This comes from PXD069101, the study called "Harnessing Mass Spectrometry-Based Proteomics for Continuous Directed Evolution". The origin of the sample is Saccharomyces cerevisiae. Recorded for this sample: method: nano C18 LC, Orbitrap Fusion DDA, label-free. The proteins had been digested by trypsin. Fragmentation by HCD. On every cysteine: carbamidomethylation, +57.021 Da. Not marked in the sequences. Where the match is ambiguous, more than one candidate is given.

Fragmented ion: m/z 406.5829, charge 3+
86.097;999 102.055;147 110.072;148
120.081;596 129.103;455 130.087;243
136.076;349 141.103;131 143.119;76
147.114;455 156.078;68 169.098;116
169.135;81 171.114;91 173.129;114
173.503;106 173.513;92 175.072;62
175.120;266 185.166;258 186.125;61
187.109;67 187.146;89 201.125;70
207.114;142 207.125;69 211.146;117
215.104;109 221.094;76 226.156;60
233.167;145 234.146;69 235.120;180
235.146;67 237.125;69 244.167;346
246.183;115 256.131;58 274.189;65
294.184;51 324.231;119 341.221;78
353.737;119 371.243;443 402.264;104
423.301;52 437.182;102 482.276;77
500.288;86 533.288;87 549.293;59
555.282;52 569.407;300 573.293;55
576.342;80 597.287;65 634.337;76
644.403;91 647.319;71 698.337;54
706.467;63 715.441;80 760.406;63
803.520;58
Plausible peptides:
- IVDSPHPLIVK: confident
Modified residues: none; Theoretical neutral mass: 1216.7180 Da; Error: +7.3 ppm; Intensity explained: 39%; Taxon: Saccharomyces cerevisiae; Measured neutral mass: 1216.727 Da; Order not fixed by the main ion series: I1-S4, P7-I9
Fragment assignments: 86.097 (Imm-L/I), 110.072 (Imm-H), 129.103 (y(1)-18), 130.087 (y(1)-17), 147.114 (y(1)), 185.166 (a(2)), 246.183 (y(2)), 324.231 (int(PLI)), 353.737 (y(6)(2+)), 402.264 (y(7)(2+)), 423.301 (int(PLIV)), 437.182 (int(DSPH)), 569.407 (y(5)), 706.467 (y(6)), 803.520 (y(7))